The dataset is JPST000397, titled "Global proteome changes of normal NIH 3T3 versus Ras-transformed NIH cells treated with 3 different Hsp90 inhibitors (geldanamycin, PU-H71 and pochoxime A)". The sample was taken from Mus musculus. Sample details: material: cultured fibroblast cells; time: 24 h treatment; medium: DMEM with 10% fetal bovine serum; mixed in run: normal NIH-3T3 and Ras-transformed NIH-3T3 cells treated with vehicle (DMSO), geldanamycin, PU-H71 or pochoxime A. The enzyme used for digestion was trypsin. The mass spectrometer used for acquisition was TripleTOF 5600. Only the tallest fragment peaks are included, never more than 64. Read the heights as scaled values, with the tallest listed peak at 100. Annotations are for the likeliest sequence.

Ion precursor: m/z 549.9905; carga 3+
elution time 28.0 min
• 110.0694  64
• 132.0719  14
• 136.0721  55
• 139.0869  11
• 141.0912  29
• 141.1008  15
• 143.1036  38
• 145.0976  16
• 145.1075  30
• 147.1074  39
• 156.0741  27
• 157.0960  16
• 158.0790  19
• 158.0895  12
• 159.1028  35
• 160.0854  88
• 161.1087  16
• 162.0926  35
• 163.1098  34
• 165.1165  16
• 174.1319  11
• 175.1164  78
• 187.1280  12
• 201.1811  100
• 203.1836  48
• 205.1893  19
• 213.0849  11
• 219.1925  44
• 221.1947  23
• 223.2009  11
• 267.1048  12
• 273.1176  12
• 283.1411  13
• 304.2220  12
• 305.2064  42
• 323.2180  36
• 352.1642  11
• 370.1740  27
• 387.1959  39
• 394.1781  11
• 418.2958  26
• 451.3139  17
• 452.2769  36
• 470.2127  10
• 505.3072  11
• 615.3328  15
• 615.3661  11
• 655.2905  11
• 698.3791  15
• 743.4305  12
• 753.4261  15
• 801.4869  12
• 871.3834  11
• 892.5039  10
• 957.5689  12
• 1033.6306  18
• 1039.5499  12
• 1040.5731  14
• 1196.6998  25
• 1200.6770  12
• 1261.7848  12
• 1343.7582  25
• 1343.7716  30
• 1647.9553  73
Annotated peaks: 175.12: y(1)+; 1647.96: prec+; 136.07: Imm-Y; 387.20: y(3)+; 452.28: b(1)+; 370.17: y(3)-NH3+; 1196.70: y(7)+; 1033.63: y(6)+; 615.33: b(2)+; 698.38: b(3)-H2O+; 273.12: y(2)-NH3+; 801.49: y(4)-H2O+; 158.09: y(1)-NH3+; 1261.78: b(5)+
Peptide call: [iTRAQ8plex]-FYTLK[iTRAQ8plex]PDR (98%)
PTMs: an iTRAQ 8-plex tag on the N-terminus and an iTRAQ 8-plex tag on K5 | Molecular formula: C63[13C]14H122N18[15N]2O19 | Precursor error: -6.6 ppm | Backbone bonds with an ion: 4 of 7 | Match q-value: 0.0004 | Protein: NmrA-like family domain-containing protein 1 (Nmral1, Q8K2T1) | Order taken from the database: T3-K5, P6-D7